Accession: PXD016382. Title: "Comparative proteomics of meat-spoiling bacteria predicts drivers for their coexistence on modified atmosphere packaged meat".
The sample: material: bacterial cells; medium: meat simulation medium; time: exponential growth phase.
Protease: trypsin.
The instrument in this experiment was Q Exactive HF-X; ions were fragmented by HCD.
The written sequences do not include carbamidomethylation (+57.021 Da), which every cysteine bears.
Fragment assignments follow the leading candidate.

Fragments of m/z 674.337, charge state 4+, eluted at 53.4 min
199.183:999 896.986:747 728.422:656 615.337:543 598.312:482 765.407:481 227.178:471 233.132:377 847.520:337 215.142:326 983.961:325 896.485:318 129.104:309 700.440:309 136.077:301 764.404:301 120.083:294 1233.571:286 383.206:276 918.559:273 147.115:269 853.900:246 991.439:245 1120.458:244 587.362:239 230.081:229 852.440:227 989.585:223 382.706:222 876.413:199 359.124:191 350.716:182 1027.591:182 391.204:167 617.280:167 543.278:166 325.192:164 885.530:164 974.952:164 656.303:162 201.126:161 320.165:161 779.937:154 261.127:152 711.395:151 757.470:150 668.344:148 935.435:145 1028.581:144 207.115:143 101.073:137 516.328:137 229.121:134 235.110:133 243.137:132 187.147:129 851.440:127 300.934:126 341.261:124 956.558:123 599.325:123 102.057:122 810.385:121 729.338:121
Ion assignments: {"Imm-Q": 101.073, "Imm-E": 102.057, "Imm-F": 120.083, "y1-18": 129.104, "Imm-Y": 136.077, "y1": 147.115, "y2-17": 261.127, "internal NLP": 325.192, "b3": 341.261, "y4": 543.278, "b5-17": 598.312, "b5": 615.337, "y10(2+)": 617.280, "y17(3+)": 656.303, "b6-17": 711.395, "b6": 728.422, "y6": 729.338, "y14(2+)": 810.385, "b15(2+)": 852.440, "y15(2+)": 853.900, "y7": 876.413, "y16(2+)": 935.435, "y17-18(2+)": 974.952, "y17(2+)": 983.961, "y8": 991.439, "y10": 1233.571}
Leading candidate: KIVCNLPYSGTEVLEDFGEHQMK (99%)
Chemical formula: C118H184N30O38S2
Monoisotopic mass: 2693.2829 Da
Matched intensity: 40%
Bonds covered: 12 of 22
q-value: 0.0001
Precursor neutral mass: 2693.319 Da
Probable co-eluting peptide: DNEAAFLAGVAAAK/2 at m/z 674.36, with b2 230.081, b3 359.124, y7 587.362, y8 700.440, y9 847.520, y11 989.585